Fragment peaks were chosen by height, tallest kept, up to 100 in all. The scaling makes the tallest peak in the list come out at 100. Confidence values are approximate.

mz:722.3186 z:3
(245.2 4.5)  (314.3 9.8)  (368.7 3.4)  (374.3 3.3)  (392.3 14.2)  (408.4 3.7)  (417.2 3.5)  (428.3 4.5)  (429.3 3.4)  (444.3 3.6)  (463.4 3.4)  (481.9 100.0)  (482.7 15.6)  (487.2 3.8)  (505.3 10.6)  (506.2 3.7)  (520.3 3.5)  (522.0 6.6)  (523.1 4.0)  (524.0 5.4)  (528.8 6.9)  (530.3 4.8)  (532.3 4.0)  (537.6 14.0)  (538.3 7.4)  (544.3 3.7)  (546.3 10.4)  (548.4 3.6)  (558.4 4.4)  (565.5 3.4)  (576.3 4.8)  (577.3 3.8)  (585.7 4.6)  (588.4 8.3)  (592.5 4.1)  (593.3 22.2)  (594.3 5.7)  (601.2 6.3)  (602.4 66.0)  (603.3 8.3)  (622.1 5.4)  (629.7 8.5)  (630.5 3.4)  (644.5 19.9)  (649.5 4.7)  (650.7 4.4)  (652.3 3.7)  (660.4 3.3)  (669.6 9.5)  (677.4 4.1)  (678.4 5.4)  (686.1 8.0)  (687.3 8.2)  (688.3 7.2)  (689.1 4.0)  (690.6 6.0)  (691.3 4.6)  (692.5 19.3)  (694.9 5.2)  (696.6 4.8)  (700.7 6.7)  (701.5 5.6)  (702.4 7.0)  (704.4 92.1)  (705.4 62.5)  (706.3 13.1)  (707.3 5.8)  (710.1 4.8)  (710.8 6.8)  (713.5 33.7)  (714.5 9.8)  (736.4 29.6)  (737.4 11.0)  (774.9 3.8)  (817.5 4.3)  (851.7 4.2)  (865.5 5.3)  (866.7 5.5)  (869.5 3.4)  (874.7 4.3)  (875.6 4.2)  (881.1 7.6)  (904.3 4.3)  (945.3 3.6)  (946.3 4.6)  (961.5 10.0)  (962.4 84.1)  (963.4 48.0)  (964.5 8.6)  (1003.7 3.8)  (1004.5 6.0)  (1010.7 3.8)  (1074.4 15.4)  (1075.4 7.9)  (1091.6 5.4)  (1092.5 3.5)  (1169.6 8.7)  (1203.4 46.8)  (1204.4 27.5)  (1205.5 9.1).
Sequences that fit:
1. SAEEDKDEGLEPEPAYEEK (secure, 99%)
Formula: C91H137N21O40
Share of listed intensity explained: 35%
Backbone bonds with an ion: 9 of 18
Measured neutral mass: 2163.934 Da
Residues the ladder does not order: S1-A2, K6-E8, P14-K19
Fragment matches:
417.2 → b(4)
532.3 → b(5)
546.3 → y(9)²⁺
593.3 → b(11)-H2O²⁺
602.4 → b(11)²⁺
669.6 → y(17)³⁺
736.4 → y(6)
737.4 → y(6) isotope
865.5 → y(7)
904.3 → b(8)
961.5 → b(9)
962.4 → y(8)
963.4 → y(8) isotope
1074.4 → b(10)
1075.4 → b(10) isotope
1091.6 → y(9)
1092.5 → y(9) isotope
1203.4 → b(11)
1204.4 → b(11) isotope

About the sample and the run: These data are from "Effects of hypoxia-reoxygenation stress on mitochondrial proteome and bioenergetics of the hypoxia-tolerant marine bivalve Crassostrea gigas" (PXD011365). Species sampled: Magallana gigas. Conditions of this sample: material: gill mitochondria; extract: phosphoprotein-enriched mitochondrial proteins. The digest was prepared with trypsin. Fragment m/z values are accurate only to about 0.5.